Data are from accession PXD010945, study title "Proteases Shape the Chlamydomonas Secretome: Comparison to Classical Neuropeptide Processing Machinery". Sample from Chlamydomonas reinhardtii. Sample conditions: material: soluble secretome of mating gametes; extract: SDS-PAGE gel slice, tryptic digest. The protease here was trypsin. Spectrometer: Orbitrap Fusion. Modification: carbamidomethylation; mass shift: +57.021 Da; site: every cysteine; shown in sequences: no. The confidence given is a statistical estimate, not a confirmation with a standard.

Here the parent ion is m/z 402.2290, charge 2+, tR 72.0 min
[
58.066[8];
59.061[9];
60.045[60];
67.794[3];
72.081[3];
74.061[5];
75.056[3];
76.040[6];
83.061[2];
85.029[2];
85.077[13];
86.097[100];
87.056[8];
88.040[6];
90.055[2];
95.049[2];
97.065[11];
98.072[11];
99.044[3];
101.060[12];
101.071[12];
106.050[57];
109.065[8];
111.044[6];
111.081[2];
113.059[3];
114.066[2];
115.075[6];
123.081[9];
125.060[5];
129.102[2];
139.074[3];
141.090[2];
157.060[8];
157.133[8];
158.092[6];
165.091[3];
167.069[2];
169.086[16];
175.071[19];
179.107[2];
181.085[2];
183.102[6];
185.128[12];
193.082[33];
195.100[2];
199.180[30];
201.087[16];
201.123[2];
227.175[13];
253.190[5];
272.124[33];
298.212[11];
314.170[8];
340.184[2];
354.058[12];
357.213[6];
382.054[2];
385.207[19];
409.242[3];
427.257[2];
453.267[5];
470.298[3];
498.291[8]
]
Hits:
1) LLAEALSS | 0.99
PTMs: none | Molecular formula: C35H62N8O13 | Monoisotopic mass: 802.4436 Da | Intensity explained: 65% | Bonds covered: 6 of 7 | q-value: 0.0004 | Protein match: DJ-1/PfpI domain-containing protein (CHLRE_01g004900v5, A0A2K3E4Y8) | Residues: 220-227 | Precursor neutral mass: 802.443 Da | Order not shown by the fragments: none
Peaks accounted for:
mz,ion
60.05,Imm-S
86.10,Imm-L/I
88.04,y1-H2O
106.05,y1
157.13,internal LA-CO
175.07,y2-H2O
185.13,internal LA
193.08,y2
199.18,a2
201.09,internal AE
201.12,internal LS
227.18,b2
272.12,internal AEA
298.21,b3
314.17,internal LAE
385.21,internal LAEA
409.24,b4-H2O
427.26,b4
470.30,a5
498.29,b5